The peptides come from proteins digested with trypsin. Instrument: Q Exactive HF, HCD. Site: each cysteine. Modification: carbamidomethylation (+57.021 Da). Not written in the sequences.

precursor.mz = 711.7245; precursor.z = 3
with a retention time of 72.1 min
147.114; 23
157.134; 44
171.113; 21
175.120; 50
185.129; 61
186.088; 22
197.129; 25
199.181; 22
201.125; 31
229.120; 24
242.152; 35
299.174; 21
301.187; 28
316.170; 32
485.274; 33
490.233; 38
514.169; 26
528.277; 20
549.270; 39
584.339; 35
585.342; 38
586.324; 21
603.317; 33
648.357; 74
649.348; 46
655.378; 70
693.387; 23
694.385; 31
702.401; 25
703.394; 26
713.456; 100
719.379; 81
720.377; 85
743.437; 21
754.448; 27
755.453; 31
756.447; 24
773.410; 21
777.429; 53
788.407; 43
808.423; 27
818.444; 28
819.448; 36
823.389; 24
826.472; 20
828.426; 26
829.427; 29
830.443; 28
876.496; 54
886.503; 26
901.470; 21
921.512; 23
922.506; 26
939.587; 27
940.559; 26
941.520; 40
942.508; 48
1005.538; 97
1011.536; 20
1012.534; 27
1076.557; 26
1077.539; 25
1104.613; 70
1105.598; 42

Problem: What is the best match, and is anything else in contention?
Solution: TM(+15.99)QLLGQLQVEVENFVLR, 0.99

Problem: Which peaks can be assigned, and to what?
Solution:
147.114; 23 ?
157.134; 44 ?
171.113; 21 ?
175.120; 50 y1
185.129; 61 ?
186.088; 22 ?
197.129; 25 ?
199.181; 22 ?
201.125; 31 ?
229.120; 24 ?
242.152; 35 ?
299.174; 21 int(LGQ)
301.187; 28 ?
316.170; 32 ?
485.274; 33 ?
490.233; 38 b4
514.169; 26 ?
528.277; 20 ?
549.270; 39 ?
584.339; 35 ?
585.342; 38 ?
586.324; 21 ?
603.317; 33 b5
648.357; 74 ?
649.348; 46 ?
655.378; 70 ?
693.387; 23 ?
694.385; 31 ?
702.401; 25 ?
703.394; 26 ?
713.456; 100 ?
719.379; 81 ?
720.377; 85 ?
743.437; 21 ?
754.448; 27 ?
755.453; 31 ?
756.447; 24 ?
773.410; 21 ?
777.429; 53 y6
788.407; 43 b7
808.423; 27 ?
818.444; 28 ?
819.448; 36 ?
823.389; 24 ?
826.472; 20 ?
828.426; 26 ?
829.427; 29 ?
830.443; 28 ?
876.496; 54 y7
886.503; 26 ?
901.470; 21 b8
921.512; 23 ?
922.506; 26 ?
939.587; 27 ?
940.559; 26 ?
941.520; 40 ?
942.508; 48 ?
1005.538; 97 y8
1011.536; 20 b9-H2O
1012.534; 27 ?
1076.557; 26 ?
1077.539; 25 ?
1104.613; 70 y9
1105.598; 42 ?

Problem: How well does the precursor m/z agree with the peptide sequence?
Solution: The calculated value is m/z 711.7173, and the resulting error is +10.2 ppm.

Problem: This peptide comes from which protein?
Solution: Vacuolar protein sorting-associated protein 52 homolog (VPS52, Q8N1B4), residues 532 to 549.